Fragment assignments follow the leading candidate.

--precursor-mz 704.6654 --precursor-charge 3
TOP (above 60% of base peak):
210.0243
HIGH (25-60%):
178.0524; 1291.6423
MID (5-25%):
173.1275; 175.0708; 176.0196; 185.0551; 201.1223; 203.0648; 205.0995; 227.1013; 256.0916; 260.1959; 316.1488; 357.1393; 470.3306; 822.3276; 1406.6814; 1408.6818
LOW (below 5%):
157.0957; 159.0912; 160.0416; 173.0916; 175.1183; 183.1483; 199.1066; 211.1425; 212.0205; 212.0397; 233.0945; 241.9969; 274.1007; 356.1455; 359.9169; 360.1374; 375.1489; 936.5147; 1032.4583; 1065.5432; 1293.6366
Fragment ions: 260.20 y2+ | 470.33 y4+ | 936.51 y8+ | 1065.54 y9+ | 1291.64 y11+ | 1406.68 y12+ | 203.06 b2+ | 274.10 b3+ | 375.15 b4+ | 185.06 b2-H2O+ | 256.09 b3-H2O+ | 357.14 b4-H2O+ | 175.07 a2+ | 316.15 internal-SLD | 356.15 internal-PEE
Proposed peptides: {"DSATMSLDPEEEAEHPIKI": "secure"}
Chemical formula: C89H142N22O35S
Intensity explained: 39%
Cleavages seen: 9 of 18
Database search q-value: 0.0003
Protein: Protein-glutamine gamma-glutamyltransferase E (TGM3, Q08188)
Position in protein: 537-555
Species: Homo sapiens
Specificity: one end was not made by the enzyme

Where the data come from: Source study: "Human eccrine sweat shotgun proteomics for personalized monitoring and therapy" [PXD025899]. Sample: Homo sapiens. Sample conditions: material: eccrine sweat; clinical group: healthy. The peptides result from digestion with trypsin. Tandem mass spectra were obtained on Q Exactive Plus. Multiply charged fragments may be listed at their singly charged m/z, since the data were charge-deconvoluted.